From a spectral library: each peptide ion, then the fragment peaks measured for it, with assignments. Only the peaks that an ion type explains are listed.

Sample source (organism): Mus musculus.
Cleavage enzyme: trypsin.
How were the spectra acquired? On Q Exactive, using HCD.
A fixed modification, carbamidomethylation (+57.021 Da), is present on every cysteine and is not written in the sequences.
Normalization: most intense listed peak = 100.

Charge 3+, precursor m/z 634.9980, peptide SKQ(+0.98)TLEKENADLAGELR
545.304 = 100 [y5];
216.134 = 76 [b2];
288.203 = 74 [y2];
658.390 = 73 [y6];
175.119 = 58 [y1];
1087.540 = 55 [y10];
187.144 = 48 [internal TL-CO];
474.268 = 47 [y4];
773.417 = 47 [y7];
755.404 = 38 [y7-H2O];
958.491 = 37 [y9];
608.317 = 30 [y11 2+];
345.177 = 28 [b3];
835.919 = 28 [y15-NH3 2+];
258.145 = 27 [internal KQ(+0.98)];
1215.630 = 25 [y11];
215.139 = 24 [internal TL];
201.123 = 21 [internal DL-CO];
199.107 = 20 [b2-NH3];
780.408 = 20 [y14 2+ isotope];
835.421 = 20 [y15-H2O 2+];
729.880 = 19 [y13 2+ isotope];
198.123 = 19 [b2-H2O];
327.166 = 18 [b3-H2O];
779.905 = 18 [y14 2+];
213.087 = 18 [internal Q(+0.98)T-H2O];
672.841 = 17 [y12 2+];
231.097 = 16 [internal Q(+0.98)T];
243.134 = 15 [internal LE];
158.092 = 15 [y1-NH3];
623.301 = 14 [b11 2+];
197.128 = 14 [internal TL-H2O];
688.351 = 13 [b6];
729.382 = 12 [y13 2+];
344.182 = 11 [internal Q(+0.98)TL];
326.171 = 11 [internal Q(+0.98)TL-H2O];
203.102 = 10 [internal Q(+0.98)T-CO];
1344.662 = 9 [y12];
378.205 = 9 [y7-H2O 2+];
229.118 = 9 [internal DL];
541.300 = 9 [b5-H2O];
473.224 = 9 [internal Q(+0.98)TLE];
715.356 = 8 [b13 2+]
Confidence: almost certain, 99%